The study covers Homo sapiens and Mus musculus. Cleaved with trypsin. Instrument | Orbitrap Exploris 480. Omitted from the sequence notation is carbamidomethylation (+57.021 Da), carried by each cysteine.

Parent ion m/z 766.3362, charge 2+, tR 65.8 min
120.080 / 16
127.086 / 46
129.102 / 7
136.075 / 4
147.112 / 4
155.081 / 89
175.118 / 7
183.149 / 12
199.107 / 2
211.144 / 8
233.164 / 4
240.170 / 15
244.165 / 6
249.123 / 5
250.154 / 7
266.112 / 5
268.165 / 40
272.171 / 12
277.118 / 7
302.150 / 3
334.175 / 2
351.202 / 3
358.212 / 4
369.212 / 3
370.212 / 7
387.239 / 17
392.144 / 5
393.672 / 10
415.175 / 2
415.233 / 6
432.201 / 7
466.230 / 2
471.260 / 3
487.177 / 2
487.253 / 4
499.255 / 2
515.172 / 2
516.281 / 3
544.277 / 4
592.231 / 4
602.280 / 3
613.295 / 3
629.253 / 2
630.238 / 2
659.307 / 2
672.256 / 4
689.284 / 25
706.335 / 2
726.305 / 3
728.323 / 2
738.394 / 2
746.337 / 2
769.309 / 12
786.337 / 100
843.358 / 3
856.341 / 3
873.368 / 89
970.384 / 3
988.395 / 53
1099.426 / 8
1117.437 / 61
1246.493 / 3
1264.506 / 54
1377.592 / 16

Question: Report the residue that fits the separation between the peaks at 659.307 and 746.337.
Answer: The gap equals 87.030 and corresponds to serine (S), which has a residue mass of 87.032.

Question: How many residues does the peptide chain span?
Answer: A total of 13 residues.

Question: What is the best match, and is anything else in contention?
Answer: GPLFEDSPPCCPR (confidence 99%)

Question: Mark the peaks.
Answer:
- 120.080: F immonium
- 127.086: a2
- 155.081: b2
- 175.118: y1
- 183.149: int PL-CO
- 211.144: int PL
- 240.170: a3
- 249.123: int FE-CO
- 250.154: b3-H2O
- 268.165: b3
- 272.171: y2
- 277.118: int FE
- 358.212: int PLF
- 387.239: a4
- 392.144: int FED
- 393.672: y6++
- 415.175: y3-NH3
- 415.233: b4
- 432.201: y3
- 487.253: int PLFE
- 515.172: int PPCC
- 516.281: a5
- 544.277: b5
- 592.231: y4
- 602.280: int PLFED
- 659.307: b6
- 672.256: y5-NH3
- 689.284: y5
- 728.323: b7-H2O
- 746.337: b7
- 769.309: y6-NH3
- 786.337: y6
- 856.341: y7-NH3
- 873.368: y7
- 970.384: y8-H2O
- 988.395: y8
- 1099.426: y9-H2O
- 1117.437: y9
- 1246.493: y10-H2O
- 1264.506: y10
- 1377.592: y11

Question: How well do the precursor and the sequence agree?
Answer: Theory gives m/z 766.3370; the error is then -1.1 ppm.

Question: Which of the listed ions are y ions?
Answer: y1, y2, y3, y4, y5, y6, y7, y8, y9, y10 and y11.